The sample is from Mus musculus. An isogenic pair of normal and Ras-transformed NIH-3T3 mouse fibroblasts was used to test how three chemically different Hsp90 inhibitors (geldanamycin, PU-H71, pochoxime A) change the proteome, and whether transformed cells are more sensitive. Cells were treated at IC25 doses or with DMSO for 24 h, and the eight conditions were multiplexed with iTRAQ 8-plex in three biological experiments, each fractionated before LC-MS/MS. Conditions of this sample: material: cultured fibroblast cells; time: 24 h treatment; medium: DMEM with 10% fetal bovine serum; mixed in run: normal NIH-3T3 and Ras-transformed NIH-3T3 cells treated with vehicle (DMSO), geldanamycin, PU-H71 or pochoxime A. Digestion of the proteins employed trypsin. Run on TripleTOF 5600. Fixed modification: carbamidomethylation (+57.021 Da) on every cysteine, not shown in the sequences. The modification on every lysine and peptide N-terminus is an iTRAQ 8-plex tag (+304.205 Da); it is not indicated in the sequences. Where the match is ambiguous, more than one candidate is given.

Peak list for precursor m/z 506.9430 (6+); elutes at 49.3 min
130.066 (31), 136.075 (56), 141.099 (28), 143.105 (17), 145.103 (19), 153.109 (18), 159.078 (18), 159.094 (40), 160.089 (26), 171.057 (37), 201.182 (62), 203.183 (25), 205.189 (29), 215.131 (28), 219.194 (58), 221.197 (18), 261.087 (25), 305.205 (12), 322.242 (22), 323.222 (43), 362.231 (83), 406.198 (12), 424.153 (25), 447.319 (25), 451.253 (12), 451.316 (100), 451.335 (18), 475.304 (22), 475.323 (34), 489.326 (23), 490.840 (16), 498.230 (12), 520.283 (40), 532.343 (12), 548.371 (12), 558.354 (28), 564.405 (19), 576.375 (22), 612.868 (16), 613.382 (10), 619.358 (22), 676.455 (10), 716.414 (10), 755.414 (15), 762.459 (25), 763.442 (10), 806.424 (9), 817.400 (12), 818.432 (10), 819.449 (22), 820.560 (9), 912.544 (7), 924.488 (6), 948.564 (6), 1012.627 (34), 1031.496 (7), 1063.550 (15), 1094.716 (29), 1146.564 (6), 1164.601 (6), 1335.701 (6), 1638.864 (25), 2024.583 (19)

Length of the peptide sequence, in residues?
The peptide is 18 residues long.

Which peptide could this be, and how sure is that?
GITWGEDTLMEYLENPKK
Match probability: 0.99
Next best: none close

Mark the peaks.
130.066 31 none
136.075 56 immonium Y
141.099 28 none
143.105 17 none
145.103 19 none
153.109 18 none
159.078 18 none
159.094 40 immonium W
160.089 26 none
171.057 37 none
201.182 62 none
203.183 25 none
205.189 29 none
215.131 28 none
219.194 58 none
221.197 18 none
261.087 25 none
305.205 12 none
322.242 22 none
323.222 43 none
362.231 83 b1
406.198 12 none
424.153 25 none
447.319 25 a2
451.253 12 none
451.316 100 y1
451.335 18 none
475.304 22 none
475.323 34 b2
489.326 23 none
490.840 16 y3++
498.230 12 none
520.283 40 none
532.343 12 none
548.371 12 a3
558.354 28 b3-H2O
564.405 19 none
576.375 22 b3
612.868 16 none
613.382 10 none
619.358 22 none
676.455 10 none
716.414 10 none
755.414 15 none
762.459 25 b4
763.442 10 none
806.424 9 none
817.400 12 none
818.432 10 none
819.449 22 none
820.560 9 none
912.544 7 none
924.488 6 none
948.564 6 none
1012.627 34 none
1031.496 7 none
1063.550 15 b7
1094.716 29 y4
1146.564 6 b8-H2O
1164.601 6 b8
1335.701 6 none
1638.864 25 none
2024.583 19 none

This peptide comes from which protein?
Cytochrome c, somatic (Cycs, P62897), residues 57 to 74.